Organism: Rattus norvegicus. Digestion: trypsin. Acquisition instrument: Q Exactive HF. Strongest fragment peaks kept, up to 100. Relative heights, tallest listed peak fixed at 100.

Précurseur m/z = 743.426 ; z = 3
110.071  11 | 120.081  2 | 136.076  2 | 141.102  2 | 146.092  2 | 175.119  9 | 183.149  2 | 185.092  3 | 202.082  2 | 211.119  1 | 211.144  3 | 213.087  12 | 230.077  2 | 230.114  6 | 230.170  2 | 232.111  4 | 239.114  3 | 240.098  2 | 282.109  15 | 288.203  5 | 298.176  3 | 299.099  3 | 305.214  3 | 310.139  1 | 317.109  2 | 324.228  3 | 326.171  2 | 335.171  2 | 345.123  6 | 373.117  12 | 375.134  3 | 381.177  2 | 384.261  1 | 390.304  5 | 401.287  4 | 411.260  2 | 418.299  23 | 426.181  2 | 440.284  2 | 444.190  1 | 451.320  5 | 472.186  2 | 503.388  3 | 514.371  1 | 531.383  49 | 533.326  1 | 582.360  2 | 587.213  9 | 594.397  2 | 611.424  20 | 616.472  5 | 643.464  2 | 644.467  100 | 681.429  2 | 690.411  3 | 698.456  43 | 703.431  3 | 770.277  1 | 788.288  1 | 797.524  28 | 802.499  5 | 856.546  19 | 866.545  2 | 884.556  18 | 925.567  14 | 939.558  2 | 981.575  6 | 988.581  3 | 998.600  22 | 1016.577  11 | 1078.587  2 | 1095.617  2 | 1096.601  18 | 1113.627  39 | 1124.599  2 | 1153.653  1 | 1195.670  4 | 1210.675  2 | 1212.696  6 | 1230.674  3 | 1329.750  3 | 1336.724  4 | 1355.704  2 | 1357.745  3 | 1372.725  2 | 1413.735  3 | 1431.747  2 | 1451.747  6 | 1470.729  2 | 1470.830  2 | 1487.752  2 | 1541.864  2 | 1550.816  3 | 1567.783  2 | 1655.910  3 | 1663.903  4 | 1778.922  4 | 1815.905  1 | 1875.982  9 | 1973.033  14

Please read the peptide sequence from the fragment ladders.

The uncharged mass of the precursor at m/z 743.426 (3+) is 2227.256 Da.

From a start of water plus a proton (19.018), the y ions read from the C-terminal end:
y1 175.119: +156.101 = R
y2 288.203: +113.084 = L/I
y3 401.287: +113.084 = L/I
y4 514.371: +113.084 = L/I
y5 611.424: +97.053 = P
y6 698.456: +87.032 = S
y7 797.524: +99.068 = V
y8 884.556: +87.032 = S
y9 998.600: +114.044 = N
y10 1113.627: +115.027 = D
y11 1212.696: +99.069 = V
y12 1372.725: +160.029 = C(+57.02)
y13 1487.752: +115.027 = D
What is left from the last y ion to MH+: 740.51 = an unresolved gap

Series: b; read from: N-terminus; start: a proton (1.007):
b1 418.299: +417.292 = L/I with the terminal +304.21
b2 531.383: +113.084 = L/I
b3 644.467: +113.084 = L/I
b5 856.546: +212.079 = possibly D + P (order not shown)
b6 1016.577: +160.031 = C(+57.02)
b8 1230.674: +214.097 = possibly D + V (order not shown)
b10 1431.747: +201.073 = possibly N + S (order not shown)

Between the cleavages of b 644.467 and y 1487.752, by the precursor mass: 97.05 = P

Match = (+304.21)-LILPDC(+57.02)VDNSVSPIILR, mass (calc.) = 2227.257 Da. Caveat: nothing in these steps tells L from I.

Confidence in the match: secure, 99%
Assigned peaks: b3 (644.467); b2 (531.383); y6 (698.456); y10 (1113.627); y7 (797.524); b1 (418.299); y9 (998.600); y5 (611.424); b5 (856.546); y10-NH3 (1096.601); y8 (884.556); internal PDC(+57.02) (373.117); internal PD (213.087); b6 (1016.577); y1 (175.119); internal PDC(+57.02)VD (587.213); y9-NH3 (981.575); y11 (1212.696); y2 (288.203); a1 (390.304); a3 (616.472); y11-NH3 (1195.670); y3 (401.287); a6 (988.581); internal SP (185.092); a2 (503.388); b10-H2O (1413.735); internal SPI (298.176); b8 (1230.674); cleaved tag (305.214); internal LP (211.144); internal DC(+57.02)V (375.134); internal DNS-H2O (299.099); internal ILP (324.228); internal LP-CO (183.149); y8-H2O (866.545); b10 (1431.747); y10-H2O (1095.617); internal NS (202.082); y5-NH3 (594.397); y14-NH3 (1567.783); internal PDC(+57.02)V (472.186); internal LPD (326.171); internal SPII (411.260); y12-NH3 (1355.704); y6-NH3 (681.429); y12 (1372.725); y13-NH3 (1470.729); y13 (1487.752); internal DNS (317.109); internal DN (230.077); y4 (514.371); y3-NH3 (384.261)